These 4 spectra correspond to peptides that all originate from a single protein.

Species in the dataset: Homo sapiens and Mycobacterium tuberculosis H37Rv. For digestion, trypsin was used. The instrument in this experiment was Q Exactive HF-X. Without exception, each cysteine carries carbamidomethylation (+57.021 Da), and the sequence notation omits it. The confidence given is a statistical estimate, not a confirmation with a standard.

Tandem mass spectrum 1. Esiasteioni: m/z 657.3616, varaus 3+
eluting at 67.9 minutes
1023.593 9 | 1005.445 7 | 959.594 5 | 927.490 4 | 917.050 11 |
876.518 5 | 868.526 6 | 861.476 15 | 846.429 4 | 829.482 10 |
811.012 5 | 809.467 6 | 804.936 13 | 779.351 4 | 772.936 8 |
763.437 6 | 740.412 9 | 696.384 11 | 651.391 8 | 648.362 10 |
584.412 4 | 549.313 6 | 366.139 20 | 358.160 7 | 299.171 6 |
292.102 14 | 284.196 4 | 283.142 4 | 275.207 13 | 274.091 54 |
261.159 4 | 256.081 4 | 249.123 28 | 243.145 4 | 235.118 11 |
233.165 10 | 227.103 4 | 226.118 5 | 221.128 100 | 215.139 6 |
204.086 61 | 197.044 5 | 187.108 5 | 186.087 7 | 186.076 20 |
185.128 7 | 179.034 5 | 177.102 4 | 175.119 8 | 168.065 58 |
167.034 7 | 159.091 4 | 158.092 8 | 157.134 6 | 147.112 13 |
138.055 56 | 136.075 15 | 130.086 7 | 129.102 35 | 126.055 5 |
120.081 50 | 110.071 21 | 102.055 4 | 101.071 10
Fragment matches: 147.112 -> y(1) +K, 275.207 -> y(2) +K, 763.437 -> y(6), 876.518 -> y(7) +L, 1023.593 -> y(8) +F, 740.412 -> y(12)++, 804.936 -> y(13)++ +E, 861.476 -> y(14)++ +I, 249.123 -> b(2) +TF, 129.102 -> y(1)-H2O, 130.086 -> y(1)-NH3, 584.412 -> y(5)-CH4SO, 959.594 -> y(8)-CH4SO, 772.936 -> y(13)-CH4SO++, 829.482 -> y(14)-CH4SO++, 221.128 -> a(2), 358.160 -> IED internal, 102.055 -> immonium E, 120.081 -> immonium F
Top candidate: TFIEDVNKFLDM(ox)LIKK (confidence 99%)

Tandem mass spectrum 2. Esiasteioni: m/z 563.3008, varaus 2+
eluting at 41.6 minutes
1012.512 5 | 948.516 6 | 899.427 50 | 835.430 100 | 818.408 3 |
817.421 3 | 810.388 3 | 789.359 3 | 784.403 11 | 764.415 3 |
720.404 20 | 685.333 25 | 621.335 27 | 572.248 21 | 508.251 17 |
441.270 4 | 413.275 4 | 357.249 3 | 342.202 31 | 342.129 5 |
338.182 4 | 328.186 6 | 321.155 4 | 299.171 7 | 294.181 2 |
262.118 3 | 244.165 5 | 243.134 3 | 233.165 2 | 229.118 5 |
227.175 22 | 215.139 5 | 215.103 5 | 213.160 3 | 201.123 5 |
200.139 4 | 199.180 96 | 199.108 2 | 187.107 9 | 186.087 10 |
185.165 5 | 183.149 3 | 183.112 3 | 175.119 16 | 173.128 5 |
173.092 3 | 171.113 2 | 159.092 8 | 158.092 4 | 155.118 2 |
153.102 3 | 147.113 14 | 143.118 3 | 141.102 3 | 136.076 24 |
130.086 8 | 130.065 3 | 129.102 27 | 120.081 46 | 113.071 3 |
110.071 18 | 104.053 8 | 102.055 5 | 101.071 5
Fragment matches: 175.119 -> y(1) +R, 338.182 -> y(2) +Y, 572.248 -> y(4) +SM(ox), 685.333 -> y(5) +I, 784.403 -> y(6) +V, 899.427 -> y(7) +D, 1012.512 -> y(8) +I, 227.175 -> b(2) +LI, 342.202 -> b(3) +D, 441.270 -> b(4) +V, 158.092 -> y(1)-NH3, 321.155 -> y(2)-NH3, 508.251 -> y(4)-CH4SO, 621.335 -> y(5)-CH4SO, 720.404 -> y(6)-CH4SO, 835.430 -> y(7)-CH4SO, 948.516 -> y(8)-CH4SO, 199.180 -> a(2), 413.275 -> a(4), 173.128 -> IS-CO internal, 183.112 -> IS-H2O internal, 185.165 -> VI-CO internal, 187.107 -> DV-CO internal, 201.123 -> IS internal, 213.160 -> VI internal, 215.103 -> DV internal, 229.118 -> ID internal, 328.186 -> IDV internal, 104.053 -> immonium M, 136.076 -> immonium Y
Top candidate: LIDVISM(ox)YR (confidence 99%)

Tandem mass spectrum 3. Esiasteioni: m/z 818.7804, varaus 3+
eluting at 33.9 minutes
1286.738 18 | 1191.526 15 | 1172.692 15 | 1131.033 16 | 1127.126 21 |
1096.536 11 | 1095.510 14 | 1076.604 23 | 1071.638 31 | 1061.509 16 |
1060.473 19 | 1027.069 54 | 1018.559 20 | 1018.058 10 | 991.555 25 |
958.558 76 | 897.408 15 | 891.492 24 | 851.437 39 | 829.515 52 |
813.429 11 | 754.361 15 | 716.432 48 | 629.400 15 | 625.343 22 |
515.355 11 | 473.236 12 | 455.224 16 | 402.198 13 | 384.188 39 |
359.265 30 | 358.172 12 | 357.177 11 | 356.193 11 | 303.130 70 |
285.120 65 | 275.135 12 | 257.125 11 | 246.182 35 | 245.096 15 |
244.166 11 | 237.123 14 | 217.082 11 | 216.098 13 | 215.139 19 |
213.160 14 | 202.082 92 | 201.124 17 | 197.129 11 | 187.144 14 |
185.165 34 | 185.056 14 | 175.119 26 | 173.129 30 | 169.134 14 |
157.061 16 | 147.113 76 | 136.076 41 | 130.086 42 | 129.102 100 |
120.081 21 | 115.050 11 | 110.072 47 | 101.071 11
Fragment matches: 147.113 -> y(1) +K, 246.182 -> y(2) +V, 359.265 -> y(3) +I, 515.355 -> y(5) +GV, 629.400 -> y(6) +N, 716.432 -> y(7) +S, 829.515 -> y(8) +L, 958.558 -> y(9) +E, 1071.638 -> y(10) +L, 1172.692 -> y(11) +T, 1286.738 -> y(12) +N, 891.492 -> y(16)++, 991.555 -> y(18)++ +SL, 1027.069 -> y(19)++ +A, 1076.604 -> y(20)++ +V, 1127.126 -> y(21)++ +T, 202.082 -> b(2) +SN, 303.130 -> b(3) +T, 402.198 -> b(4) +V, 473.236 -> b(5) +A, 129.102 -> y(1)-H2O, 130.086 -> y(1)-NH3, 1018.058 -> y(19)-H2O++, 1018.559 -> y(19)-NH3++, 185.056 -> b(2)-NH3, 285.120 -> b(3)-H2O, 384.188 -> b(4)-H2O, 455.224 -> b(5)-H2O, 275.135 -> a(3), 173.129 -> TV-CO internal, 185.165 -> VI-CO internal, 187.144 -> TL-CO internal, 197.129 -> TL-H2O internal, 201.124 -> TV internal, 213.160 -> VI internal, 215.139 -> TL internal, 216.098 -> NT internal, 358.172 -> SNGV internal, 110.072 -> immonium H
Top candidate: SNTVASLHTEKNTLELSNGVIVK (confidence 99%)

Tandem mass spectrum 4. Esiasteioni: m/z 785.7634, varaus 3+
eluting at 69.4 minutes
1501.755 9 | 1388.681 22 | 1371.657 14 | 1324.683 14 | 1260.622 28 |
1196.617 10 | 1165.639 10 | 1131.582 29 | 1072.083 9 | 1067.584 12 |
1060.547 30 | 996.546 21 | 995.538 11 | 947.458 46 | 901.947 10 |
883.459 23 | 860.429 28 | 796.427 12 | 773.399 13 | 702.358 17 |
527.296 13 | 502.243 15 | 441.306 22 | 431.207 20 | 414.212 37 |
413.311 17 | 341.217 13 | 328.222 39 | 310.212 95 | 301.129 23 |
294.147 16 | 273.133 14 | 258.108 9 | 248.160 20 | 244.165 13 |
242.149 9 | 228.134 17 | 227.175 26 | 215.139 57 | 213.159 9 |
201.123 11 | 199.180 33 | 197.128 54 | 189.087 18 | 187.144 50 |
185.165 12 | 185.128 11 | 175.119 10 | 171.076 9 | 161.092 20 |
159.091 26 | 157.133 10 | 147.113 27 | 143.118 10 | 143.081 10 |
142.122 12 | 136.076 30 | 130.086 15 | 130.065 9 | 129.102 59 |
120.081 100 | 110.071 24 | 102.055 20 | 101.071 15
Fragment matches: 147.113 -> y(1) +K, 294.147 -> y(2) +M(ox), 431.207 -> y(3) +H, 502.243 -> y(4) +A, 702.358 -> y(6) +SL, 773.399 -> y(7) +A, 860.429 -> y(8) +S, 947.458 -> y(9) +S, 1060.547 -> y(10) +L, 1131.582 -> y(11) +A, 1260.622 -> y(12) +E, 1388.681 -> y(13) +Q, 1501.755 -> y(14) +L, 215.139 -> b(2) +IT, 328.222 -> b(3) +L, 441.306 -> b(4) +I, 129.102 -> y(1)-H2O, 130.086 -> y(1)-NH3, 796.427 -> y(8)-CH4SO, 883.459 -> y(9)-CH4SO, 996.546 -> y(10)-CH4SO, 1067.584 -> y(11)-CH4SO, 1196.617 -> y(12)-CH4SO, 1324.683 -> y(13)-CH4SO, 1371.657 -> y(13)-NH3, 197.128 -> b(2)-H2O, 310.212 -> b(3)-H2O, 187.144 -> a(2), 413.311 -> a(4), 157.133 -> AL-CO internal, 185.128 -> AL internal, 199.180 -> LI-CO internal, 201.123 -> LS internal, 227.175 -> LI internal, 228.134 -> IN internal, 242.149 -> LQ internal, 258.108 -> QE internal, 273.133 -> NW-CO internal, 301.129 -> NW internal, 341.217 -> IIN internal, 414.212 -> INW internal, 527.296 -> IINW internal, 101.071 -> immonium Q, 102.055 -> immonium E, 110.071 -> immonium H, 159.091 -> immonium W
Top candidate: ITLIINWLQEALSSASLAHM(ox)K (confidence 99%)

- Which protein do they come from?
  Apolipoprotein B-100 (APOB, P04114, Homo sapiens).